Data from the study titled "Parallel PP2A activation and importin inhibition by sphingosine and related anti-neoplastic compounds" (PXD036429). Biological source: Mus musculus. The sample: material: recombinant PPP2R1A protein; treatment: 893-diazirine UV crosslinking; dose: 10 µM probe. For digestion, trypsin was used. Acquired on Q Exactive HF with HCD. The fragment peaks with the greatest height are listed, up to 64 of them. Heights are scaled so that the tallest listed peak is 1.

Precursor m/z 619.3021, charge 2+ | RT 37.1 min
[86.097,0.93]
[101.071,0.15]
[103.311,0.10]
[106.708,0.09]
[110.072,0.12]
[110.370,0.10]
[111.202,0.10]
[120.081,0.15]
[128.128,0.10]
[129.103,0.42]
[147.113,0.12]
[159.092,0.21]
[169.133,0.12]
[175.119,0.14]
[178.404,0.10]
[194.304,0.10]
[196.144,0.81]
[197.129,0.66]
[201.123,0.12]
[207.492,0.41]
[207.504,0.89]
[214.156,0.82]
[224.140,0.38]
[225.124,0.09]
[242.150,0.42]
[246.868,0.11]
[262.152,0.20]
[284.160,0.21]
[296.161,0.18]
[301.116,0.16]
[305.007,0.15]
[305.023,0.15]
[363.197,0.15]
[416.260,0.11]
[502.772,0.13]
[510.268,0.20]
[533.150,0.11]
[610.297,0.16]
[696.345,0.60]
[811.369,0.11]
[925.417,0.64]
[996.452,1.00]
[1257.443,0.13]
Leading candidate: none found